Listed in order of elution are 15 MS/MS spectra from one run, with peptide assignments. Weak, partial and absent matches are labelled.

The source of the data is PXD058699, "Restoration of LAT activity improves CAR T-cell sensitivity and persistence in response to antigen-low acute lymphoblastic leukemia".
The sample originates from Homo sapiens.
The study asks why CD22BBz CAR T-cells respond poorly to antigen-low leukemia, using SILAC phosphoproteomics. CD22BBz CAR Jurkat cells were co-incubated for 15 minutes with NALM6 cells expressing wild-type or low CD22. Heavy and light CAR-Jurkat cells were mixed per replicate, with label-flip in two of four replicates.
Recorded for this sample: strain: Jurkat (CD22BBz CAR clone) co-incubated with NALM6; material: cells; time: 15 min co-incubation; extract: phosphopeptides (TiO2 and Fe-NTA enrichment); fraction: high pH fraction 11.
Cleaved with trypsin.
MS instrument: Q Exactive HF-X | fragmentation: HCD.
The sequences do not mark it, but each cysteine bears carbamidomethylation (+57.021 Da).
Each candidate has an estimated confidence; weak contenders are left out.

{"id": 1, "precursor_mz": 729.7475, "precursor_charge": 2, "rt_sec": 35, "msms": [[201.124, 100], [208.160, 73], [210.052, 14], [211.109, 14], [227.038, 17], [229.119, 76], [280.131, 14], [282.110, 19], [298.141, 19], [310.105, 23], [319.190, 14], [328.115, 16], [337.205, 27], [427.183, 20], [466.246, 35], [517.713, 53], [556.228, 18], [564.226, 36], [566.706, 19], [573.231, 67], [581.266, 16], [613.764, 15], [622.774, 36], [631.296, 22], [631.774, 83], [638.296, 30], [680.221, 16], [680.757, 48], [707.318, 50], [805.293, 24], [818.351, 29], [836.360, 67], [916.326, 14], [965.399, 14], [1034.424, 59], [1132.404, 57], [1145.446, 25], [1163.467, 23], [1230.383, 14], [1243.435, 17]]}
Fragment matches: 208.160 (y2), 337.205 (y3), 466.246 (y4), 638.296 (y6), 805.293 (y7), 1230.383 (y10), 680.221 (y11^2), 229.119 (b2), 319.190 (y3-H2O), 707.318 (y7-H3PO4), 836.360 (y8-H3PO4), 916.326 (y8-H2O), 965.399 (y9-H3PO4), 1132.404 (y10-H3PO4), 566.706 (y10-H3PO4^2), 211.109 (b2-H2O), 298.141 (b3-H3PO4), 427.183 (b4-H3PO4), 556.228 (b5-H3PO4), 201.124 (a2), 680.757 (p-H3PO4^2)
Match: VES(ph)EES(ph)GDEEGK(+4)
Assignment confidence: confident, 99%
Mass error: +1.3 ppm
Species: Homo sapiens

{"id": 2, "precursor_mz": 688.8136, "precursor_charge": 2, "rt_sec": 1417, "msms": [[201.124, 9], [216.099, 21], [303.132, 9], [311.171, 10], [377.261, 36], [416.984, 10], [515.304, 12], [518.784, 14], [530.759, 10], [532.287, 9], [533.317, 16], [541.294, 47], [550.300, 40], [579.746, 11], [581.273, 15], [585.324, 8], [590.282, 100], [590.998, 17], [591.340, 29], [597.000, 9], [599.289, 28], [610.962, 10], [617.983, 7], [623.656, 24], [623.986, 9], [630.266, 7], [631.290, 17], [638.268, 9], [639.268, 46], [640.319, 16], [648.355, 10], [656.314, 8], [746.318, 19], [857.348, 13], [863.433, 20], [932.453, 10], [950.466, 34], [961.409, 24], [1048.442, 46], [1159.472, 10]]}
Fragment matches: 377.261 (y3), 631.290 (y5), 961.409 (y8), 1048.442 (y9), 201.124 (b2), 533.317 (y5-H3PO4), 857.348 (y7-NH3), 863.433 (y8-H3PO4), 950.466 (y9-H3PO4), 1159.472 (y10-NH3), 579.746 (y10-H2O^2), 311.171 (b3-H2O), 303.132 (internal-SQS)
Match: LSQSSQDSS(ph)PVR(+6)
Assignment confidence: leaning, 75%
Other possibilities: LSQSSQDS(ph)SPVR(+6), doubtful, 15%
The site of the modification is ambiguous.
Species: Homo sapiens

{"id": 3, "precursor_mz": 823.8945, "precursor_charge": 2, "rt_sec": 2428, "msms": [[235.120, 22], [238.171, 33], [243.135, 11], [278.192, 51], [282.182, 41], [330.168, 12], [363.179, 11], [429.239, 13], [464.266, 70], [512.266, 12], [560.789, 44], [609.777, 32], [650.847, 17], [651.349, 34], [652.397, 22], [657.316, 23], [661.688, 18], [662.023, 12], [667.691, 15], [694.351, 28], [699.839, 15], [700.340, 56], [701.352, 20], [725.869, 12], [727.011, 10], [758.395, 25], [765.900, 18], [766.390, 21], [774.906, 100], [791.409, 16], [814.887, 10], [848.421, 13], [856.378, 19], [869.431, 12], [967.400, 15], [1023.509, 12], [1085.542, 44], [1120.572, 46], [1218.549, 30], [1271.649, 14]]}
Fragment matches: 238.171 (y2), 464.266 (y4), 856.378 (y8), 1218.549 (y11), 609.777 (y11^2), 429.239 (b4), 791.409 (b7), 848.421 (b8), 758.395 (y8-H3PO4), 512.266 (y10-H3PO4^2), 1120.572 (y11-H3PO4), 560.789 (y11-H3PO4^2), 282.182 (b3-H2O), 1085.542 (b11-H3PO4), 699.839 (b14-H3PO4^2), 774.906 (p-H3PO4^2), 814.887 (p-H2O^2), 235.120 (internal-PH), 243.135 (internal-LE), 330.168 (internal-SLE), 363.179 (internal-PHQ)
Match: VSLEPHQGPGT(ph)PESK(+4)
Assignment confidence: confident, 99%
Mass error: +5.7 ppm
Species: Homo sapiens

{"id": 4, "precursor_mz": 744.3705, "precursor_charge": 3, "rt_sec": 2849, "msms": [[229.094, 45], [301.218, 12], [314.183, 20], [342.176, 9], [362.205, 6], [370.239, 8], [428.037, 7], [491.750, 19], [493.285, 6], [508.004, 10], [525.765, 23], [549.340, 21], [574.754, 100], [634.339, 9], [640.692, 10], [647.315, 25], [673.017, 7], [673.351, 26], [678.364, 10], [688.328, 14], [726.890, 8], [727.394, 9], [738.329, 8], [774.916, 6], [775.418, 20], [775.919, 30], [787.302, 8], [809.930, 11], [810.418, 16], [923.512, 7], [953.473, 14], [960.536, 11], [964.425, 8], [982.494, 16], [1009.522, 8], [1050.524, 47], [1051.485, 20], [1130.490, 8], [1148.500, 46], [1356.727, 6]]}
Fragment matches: none
Match: none found

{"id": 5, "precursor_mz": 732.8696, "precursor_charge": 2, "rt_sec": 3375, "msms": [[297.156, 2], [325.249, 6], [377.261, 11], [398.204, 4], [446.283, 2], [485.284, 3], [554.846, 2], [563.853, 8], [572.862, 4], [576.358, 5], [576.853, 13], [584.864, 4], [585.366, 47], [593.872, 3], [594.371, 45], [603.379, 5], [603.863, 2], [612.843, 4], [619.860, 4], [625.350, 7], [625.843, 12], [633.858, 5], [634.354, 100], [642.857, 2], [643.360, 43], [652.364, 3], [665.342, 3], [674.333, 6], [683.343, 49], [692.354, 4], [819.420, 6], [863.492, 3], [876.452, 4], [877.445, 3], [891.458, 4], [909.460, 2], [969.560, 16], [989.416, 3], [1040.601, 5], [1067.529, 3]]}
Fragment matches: 1067.529 (y10), 398.204 (b4), 969.560 (y10-H3PO4), 485.284 (y10-H3PO4^2), 1040.601 (y11-H3PO4)
Match: TPQAPAS(ph)ANLVGPR(+6)
Assignment confidence: tentative, 40%
Other possibilities: none of these, tentative, 60%

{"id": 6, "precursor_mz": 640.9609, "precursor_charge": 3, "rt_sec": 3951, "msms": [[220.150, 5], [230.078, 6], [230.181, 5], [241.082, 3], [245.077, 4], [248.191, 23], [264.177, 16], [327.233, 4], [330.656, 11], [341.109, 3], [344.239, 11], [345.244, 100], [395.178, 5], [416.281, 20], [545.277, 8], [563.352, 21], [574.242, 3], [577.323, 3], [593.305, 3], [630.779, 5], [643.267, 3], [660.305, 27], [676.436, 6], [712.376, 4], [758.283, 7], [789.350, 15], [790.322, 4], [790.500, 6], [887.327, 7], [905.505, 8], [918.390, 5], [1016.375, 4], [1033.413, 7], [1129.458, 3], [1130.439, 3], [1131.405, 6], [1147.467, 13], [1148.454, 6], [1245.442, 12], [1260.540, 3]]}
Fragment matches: 248.191 (y2), 345.244 (y3), 416.281 (y4), 563.352 (y5), 676.436 (y6), 905.505 (y8), 264.177 (b2), 758.283 (b6), 887.327 (b7), 1016.375 (b8), 1131.405 (b9), 1245.442 (b10), 230.181 (y2-H2O), 327.233 (y3-H2O), 545.277 (b5-H3PO4), 660.305 (b6-H3PO4), 330.656 (b6-H3PO4^2), 789.350 (b7-H3PO4), 395.178 (b7-H3PO4^2), 918.390 (b8-H3PO4), 1033.413 (b9-H3PO4), 1147.467 (b10-H3PO4), 1260.540 (b11-H3PO4), 630.779 (b11-H3PO4^2), 230.078 (internal-DN), 245.077 (internal-DE)
Match: R(+6)TPS(ph)DDEEDNLFAPPK(+4)
Assignment confidence: leaning, 80%
Other possibilities: R(+6)T(ph)PSDDEEDNLFAPPK(+4), doubtful, 20%
The site of the modification is ambiguous.

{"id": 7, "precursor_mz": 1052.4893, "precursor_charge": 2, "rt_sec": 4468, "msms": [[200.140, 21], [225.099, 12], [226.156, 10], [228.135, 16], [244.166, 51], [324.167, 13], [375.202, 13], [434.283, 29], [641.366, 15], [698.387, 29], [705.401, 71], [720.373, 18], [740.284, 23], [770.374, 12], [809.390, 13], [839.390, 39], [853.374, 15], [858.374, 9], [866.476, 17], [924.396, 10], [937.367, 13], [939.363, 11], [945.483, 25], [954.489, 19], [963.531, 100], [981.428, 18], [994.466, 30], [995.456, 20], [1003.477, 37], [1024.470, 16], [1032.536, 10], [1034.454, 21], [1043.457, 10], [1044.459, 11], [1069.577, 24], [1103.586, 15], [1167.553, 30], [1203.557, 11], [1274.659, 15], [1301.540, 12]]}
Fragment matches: 244.166 (y2), 641.366 (y6), 698.387 (y7), 866.476 (y9), 963.531 (y10), 228.135 (b2), 375.202 (b3), 226.156 (y2-H2O), 1103.586 (y12-H3PO4), 1274.659 (y14-H3PO4), 200.140 (a2)
Match: NLFNNQGNAS(ph)PPAGPSNVPK isolated at M+1
Assignment confidence: leaning, 80%
Other possibilities: NLFNN(deam)QGNAS(ph)PPAGPSNVPK, doubtful, 10%; NLFN(deam)NQGNAS(ph)PPAGPSNVPK, doubtful, 10%
The 1 Da shift has two readings: isotope or deamidation.
Species: Homo sapiens

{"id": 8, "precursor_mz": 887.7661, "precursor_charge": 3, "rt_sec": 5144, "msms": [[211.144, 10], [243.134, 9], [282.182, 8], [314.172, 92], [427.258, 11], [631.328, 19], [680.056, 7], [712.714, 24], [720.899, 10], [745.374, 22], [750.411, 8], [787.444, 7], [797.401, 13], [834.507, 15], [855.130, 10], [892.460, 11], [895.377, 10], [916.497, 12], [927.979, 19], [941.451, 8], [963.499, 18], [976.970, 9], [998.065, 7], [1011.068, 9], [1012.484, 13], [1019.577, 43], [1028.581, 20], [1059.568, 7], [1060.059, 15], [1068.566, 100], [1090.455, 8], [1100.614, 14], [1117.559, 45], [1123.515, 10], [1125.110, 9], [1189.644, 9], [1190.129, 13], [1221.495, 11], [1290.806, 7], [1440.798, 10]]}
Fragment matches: 787.444 (y7), 916.497 (y8), 1100.614 (y10), 1440.798 (y14), 720.899 (y14^2), 1090.455 (b9), 1221.495 (b10), 1123.515 (b10-H3PO4)
Match: R(+6)QES(ph)SSSLEMPSGVALEEGAHVLR(+6)
Assignment confidence: doubtful, 15%
Other possibilities: R(+6)QESS(ph)SSLEMPSGVALEEGAHVLR(+6), doubtful, 15%; R(+6)QESSS(ph)SLEMPSGVALEEGAHVLR(+6), doubtful, 15%; R(+6)QESSSS(ph)LEMPSGVALEEGAHVLR(+6), doubtful, 10%; none of these, tentative, 45%
The site of the modification is ambiguous.

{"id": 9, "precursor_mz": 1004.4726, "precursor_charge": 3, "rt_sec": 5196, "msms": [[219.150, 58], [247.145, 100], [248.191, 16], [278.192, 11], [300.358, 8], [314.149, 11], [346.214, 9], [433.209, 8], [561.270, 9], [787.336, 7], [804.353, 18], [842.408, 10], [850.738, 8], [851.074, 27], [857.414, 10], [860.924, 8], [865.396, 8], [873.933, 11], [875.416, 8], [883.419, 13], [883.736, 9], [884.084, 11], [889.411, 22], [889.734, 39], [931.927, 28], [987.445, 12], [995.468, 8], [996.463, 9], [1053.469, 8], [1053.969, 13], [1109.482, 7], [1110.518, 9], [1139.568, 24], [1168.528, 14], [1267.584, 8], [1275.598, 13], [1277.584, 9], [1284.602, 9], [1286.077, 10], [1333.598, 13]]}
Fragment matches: 248.191 (y2), 1139.568 (y10), 931.927 (y16^2), 1053.469 (y18^2), 1333.598 (y23^2), 247.145 (b2), 346.214 (b3), 987.445 (y17-H2O^2), 1284.602 (y23-H3PO4^2), 219.150 (a2), 433.209 (internal-PSFT), 561.270 (internal-PSFTQ), 1053.969 (y18^2+i)
Match: VFVPSFTQNEPSQNCHPANLEVTS(ph)PK(+4)
Assignment confidence: leaning, 80%
Other possibilities: VFVPSFTQNEPSQNCHPANLEVT(ph)SPK(+4), doubtful, 10%
The site of the modification is ambiguous.
Species: Homo sapiens

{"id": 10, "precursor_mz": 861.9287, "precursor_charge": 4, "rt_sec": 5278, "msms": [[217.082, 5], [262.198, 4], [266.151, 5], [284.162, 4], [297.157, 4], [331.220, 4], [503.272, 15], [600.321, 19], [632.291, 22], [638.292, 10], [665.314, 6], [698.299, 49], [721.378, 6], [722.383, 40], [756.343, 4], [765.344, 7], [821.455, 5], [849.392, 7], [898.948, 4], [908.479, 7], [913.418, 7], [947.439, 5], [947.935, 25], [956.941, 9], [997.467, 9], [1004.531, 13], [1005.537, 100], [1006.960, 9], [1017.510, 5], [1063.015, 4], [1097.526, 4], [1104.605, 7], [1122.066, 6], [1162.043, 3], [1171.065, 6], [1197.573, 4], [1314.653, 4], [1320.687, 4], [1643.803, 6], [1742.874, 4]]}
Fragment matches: 722.383 (y7), 821.455 (y8), 908.479 (y9), 1005.537 (y10), 503.272 (y10^2), 1104.605 (y11), 1320.687 (y13), 262.198 (b2), 698.299 (b6), 765.344 (b14^2), 849.392 (b16^2), 913.418 (b17^2), 956.941 (b18^2), 638.292 (b18^3), 1063.015 (b20^2), 1171.065 (b22^2), 331.220 (b3-H3PO4), 600.321 (b6-H3PO4), 756.343 (b14-H2O^2), 947.935 (b18-H2O^2), 997.467 (b19-H2O^2), 1097.526 (b21-H2O^2), 1122.066 (b22-H3PO4^2), 1162.043 (b22-H2O^2), 217.082 (internal-SE), 266.151 (internal-VPS-H2O), 284.162 (internal-VPS), 297.157 (internal-PAQ)
Match: R(+6)VS(ph)GPDPK(+4)PGSNCSPAQSVLSEVPSVPTNGMAK(+4)
Assignment confidence: fairly confident, 90%
Mass error: +2.8 ppm
Species: Homo sapiens

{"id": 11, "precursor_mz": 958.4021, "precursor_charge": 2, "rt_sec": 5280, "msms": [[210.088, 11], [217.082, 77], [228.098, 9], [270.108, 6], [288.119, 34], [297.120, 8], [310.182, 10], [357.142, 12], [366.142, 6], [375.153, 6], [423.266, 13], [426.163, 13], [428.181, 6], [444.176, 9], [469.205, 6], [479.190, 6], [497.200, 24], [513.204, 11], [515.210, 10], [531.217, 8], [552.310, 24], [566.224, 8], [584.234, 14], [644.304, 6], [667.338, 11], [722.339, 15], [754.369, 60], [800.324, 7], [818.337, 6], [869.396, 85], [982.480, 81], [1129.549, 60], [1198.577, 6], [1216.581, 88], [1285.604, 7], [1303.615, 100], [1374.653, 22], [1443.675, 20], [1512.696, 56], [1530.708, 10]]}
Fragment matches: 310.182 (y2), 423.266 (y3), 552.310 (y4), 667.338 (y5), 754.369 (y6), 869.396 (y7), 982.480 (y8), 1129.549 (y9), 1216.581 (y10), 1303.615 (y11), 1374.653 (y12), 217.082 (b2), 288.119 (b3), 375.153 (b4), 1198.577 (y10-H2O), 1285.604 (y11-H2O), 1443.675 (y13-H3PO4), 722.339 (y13-H3PO4^2), 1530.708 (y14-H3PO4), 270.108 (b3-H2O), 357.142 (b4-H2O), 444.176 (b5-H3PO4), 515.210 (b6-H3PO4)
Match: TDASS(ph)ASSFLDSDELER(+6)
Assignment confidence: confident, 98%
Mass error: +3.6 ppm
Species: Homo sapiens

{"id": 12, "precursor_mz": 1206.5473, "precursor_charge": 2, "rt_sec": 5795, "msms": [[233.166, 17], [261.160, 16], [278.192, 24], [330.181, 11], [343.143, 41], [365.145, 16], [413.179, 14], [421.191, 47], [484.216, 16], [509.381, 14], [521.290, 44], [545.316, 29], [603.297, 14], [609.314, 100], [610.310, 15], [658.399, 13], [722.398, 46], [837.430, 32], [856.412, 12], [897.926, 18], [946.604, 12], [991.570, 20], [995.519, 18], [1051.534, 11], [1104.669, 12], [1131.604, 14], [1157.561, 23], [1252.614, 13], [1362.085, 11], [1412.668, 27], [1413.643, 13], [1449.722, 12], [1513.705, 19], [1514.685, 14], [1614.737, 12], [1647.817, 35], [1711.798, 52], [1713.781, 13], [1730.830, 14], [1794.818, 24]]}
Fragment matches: 278.192 (y2), 609.314 (y5), 722.398 (y6), 837.430 (y7), 1051.534 (y9), 1252.614 (y11), 1412.668 (y12), 1513.705 (y13), 1614.737 (y14), 1711.798 (y15), 856.412 (y15^2), 261.160 (b2), 421.191 (b3), 545.316 (y5-CH4SO), 658.399 (y6-CH4SO), 1647.817 (y15-CH4SO), 1794.818 (y16-H3PO4), 897.926 (y16-H3PO4^2), 603.297 (b5-H3PO4), 233.166 (a2), 1157.561 (p-H3PO4^2)
Match: FICVT(ph)PTTCSNTIDLPM(ox)SPR(+6)
Assignment confidence: confident, 99%
Mass error: +5.5 ppm
Species: Homo sapiens

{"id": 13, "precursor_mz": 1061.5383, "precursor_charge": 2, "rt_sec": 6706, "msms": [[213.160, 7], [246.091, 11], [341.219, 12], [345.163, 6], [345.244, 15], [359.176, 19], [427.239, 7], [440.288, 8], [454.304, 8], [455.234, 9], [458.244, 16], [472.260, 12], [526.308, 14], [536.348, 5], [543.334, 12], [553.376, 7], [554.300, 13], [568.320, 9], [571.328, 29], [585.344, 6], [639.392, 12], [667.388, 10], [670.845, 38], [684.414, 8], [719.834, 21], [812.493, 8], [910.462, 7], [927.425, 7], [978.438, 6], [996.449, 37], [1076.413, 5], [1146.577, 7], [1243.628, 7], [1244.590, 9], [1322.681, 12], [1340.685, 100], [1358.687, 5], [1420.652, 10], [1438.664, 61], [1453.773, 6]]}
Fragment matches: 345.244 (y3), 910.462 (y8), 1438.664 (y13), 719.834 (y13^2), 213.160 (b2), 458.244 (b4), 571.328 (b5), 684.414 (b6), 1146.577 (y11-H3PO4), 1243.628 (y12-H3PO4), 1340.685 (y13-H3PO4), 1420.652 (y13-H2O), 670.845 (y13-H3PO4^2), 1453.773 (y14-H3PO4), 554.300 (b5-NH3), 667.388 (b6-NH3), 543.334 (a5), 246.091 (internal-MN), 341.219 (internal-NLL), 345.163 (internal-VMN), 359.176 (internal-MNL), 472.260 (internal-MNLL)
Match: LVMNLLPPCSSPSTIS(ph)PPK(+4)
Assignment confidence: leaning, 80%
Other possibilities: LVMNLLPPCSSPST(ph)ISPPK(+4), doubtful, 5%; LVMNLLPPCSSPS(ph)TISPPK(+4), doubtful, 5%
The site of the modification is ambiguous.
Species: Homo sapiens

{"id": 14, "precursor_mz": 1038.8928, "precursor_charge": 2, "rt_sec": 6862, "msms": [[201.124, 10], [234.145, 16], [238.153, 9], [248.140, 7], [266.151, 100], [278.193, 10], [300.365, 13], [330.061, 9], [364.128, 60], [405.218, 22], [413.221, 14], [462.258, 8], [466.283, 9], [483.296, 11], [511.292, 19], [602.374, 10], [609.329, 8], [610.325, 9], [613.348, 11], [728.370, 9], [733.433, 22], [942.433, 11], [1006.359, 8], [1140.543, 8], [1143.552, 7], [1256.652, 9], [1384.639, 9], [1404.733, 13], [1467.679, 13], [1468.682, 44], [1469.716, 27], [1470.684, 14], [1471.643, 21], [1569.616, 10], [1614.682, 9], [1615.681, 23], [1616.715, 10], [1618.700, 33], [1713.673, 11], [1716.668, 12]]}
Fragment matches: 234.145 (y2), 462.258 (y4), 609.329 (y5), 364.128 (b3), 1614.682 (y14-H3PO4), 266.151 (b3-H3PO4), 413.221 (b4-H3PO4), 1615.681 (y14-H3PO4+i)
Match: S(ph)PVFSDEDS(ph)DLDFDISK isolated at M+1
Assignment confidence: leaning, 70%
Other possibilities: S(ph)PVFS(ph)DEDSDLDFDISK isolated at M+1, doubtful, 15%; none of these, doubtful, 15%
The site of the modification is ambiguous.
Species: Homo sapiens

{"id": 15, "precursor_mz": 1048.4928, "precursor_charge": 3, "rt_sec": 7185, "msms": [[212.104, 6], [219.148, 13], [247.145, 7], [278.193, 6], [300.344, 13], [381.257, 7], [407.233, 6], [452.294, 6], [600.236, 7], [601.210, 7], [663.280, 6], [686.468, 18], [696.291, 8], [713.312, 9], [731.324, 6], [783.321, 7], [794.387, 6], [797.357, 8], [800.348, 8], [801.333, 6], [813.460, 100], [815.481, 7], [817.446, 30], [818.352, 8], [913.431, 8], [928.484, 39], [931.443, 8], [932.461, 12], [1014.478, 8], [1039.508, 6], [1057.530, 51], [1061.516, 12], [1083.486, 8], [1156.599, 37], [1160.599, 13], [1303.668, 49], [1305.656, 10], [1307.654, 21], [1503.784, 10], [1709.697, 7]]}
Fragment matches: 381.257 (y3), 452.294 (y4), 813.460 (y7), 407.233 (y7^2), 928.484 (y8), 1057.530 (y9), 1156.599 (y10), 1303.668 (y11), 1503.784 (y13), 731.324 (b7), 818.352 (b8), 931.443 (b9), 212.104 (b2-H2O), 601.210 (b6-NH3), 713.312 (b7-H2O), 800.348 (b8-H2O), 801.333 (b8-NH3), 913.431 (b9-H2O), 1014.478 (b10-H2O), 1709.697 (b16-H2O), 219.148 (internal-FV-CO), 247.145 (internal-FV)
Match: QTADDSLSLTS(ph)PNTESIFVEDPYTASLR(+6)
Assignment confidence: leaning, 70%
Other possibilities: QTADDSLSLTSPNT(ph)ESIFVEDPYTASLR(+6), doubtful, 10%; QTADDSLSLT(ph)SPNTESIFVEDPYTASLR(+6), doubtful, 5%; none of these, doubtful, 15%
The site of the modification is ambiguous.
Species: Homo sapiens